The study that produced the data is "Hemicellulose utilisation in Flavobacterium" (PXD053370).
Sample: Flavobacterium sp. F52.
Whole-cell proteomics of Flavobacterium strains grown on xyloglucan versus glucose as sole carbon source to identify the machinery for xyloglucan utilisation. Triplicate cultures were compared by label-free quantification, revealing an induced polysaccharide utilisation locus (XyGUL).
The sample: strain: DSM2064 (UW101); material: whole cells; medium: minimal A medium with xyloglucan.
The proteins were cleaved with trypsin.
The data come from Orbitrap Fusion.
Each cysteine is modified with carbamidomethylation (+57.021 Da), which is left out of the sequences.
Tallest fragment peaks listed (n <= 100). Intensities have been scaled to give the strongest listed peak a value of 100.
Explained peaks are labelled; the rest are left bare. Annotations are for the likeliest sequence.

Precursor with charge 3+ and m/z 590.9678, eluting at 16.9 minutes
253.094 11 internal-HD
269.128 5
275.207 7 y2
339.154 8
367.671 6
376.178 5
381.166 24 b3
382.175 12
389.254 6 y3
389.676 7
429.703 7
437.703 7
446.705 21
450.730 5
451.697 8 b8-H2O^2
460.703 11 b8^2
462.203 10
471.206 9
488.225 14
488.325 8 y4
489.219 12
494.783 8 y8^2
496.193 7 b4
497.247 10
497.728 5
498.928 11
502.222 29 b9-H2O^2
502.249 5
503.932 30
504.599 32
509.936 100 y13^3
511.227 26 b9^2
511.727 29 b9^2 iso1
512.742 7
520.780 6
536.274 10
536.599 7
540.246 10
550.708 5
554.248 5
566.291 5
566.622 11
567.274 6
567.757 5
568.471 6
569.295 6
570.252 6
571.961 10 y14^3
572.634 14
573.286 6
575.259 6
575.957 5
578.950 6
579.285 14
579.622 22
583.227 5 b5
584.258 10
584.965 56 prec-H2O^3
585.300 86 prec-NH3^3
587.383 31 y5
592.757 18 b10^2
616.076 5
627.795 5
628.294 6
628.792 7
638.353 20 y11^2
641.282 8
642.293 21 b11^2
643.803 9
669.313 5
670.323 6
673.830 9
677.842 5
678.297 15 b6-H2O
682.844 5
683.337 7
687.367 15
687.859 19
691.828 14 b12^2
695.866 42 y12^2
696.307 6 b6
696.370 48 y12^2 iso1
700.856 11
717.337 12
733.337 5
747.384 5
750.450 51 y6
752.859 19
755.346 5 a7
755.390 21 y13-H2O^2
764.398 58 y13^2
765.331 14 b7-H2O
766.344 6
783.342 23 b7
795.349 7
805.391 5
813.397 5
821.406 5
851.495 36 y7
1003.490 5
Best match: GWHDSISHTYVVNKK, 0.70; alternatively GWHDSLSHTYVVNKK, 0.30
Observed mass: 1769.882 Da